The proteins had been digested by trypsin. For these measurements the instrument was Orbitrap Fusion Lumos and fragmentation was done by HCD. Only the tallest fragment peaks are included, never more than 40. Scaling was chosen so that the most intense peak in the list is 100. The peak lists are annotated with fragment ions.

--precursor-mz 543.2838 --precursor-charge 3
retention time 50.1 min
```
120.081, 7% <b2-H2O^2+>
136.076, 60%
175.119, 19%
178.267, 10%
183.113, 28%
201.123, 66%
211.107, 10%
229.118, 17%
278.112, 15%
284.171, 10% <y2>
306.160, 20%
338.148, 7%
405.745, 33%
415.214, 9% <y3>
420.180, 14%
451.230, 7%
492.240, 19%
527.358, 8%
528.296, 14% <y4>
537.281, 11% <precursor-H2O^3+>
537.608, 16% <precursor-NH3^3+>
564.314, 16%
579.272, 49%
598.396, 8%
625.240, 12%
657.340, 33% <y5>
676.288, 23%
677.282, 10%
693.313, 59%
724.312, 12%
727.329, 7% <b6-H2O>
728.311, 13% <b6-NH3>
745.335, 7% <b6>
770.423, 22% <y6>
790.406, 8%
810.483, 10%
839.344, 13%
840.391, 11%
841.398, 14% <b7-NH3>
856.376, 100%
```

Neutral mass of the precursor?
From (m/z − 1.00728) × 3 we get 1626.830 Da.

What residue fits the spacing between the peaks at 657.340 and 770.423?
Between the peaks lies a gap of 113.083, matching leucine or isoleucine (L/I), for which the residue mass is 113.084.

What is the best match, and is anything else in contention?
QKTEEELLEIMHK (confidence 0.99)
Likely also present: EVYNSWMR, 2+, precursor 542.75. Ions: y1 175.119, b2 229.118, y2 306.160, y3 492.240, y4 579.272, y5 693.313, y6 856.376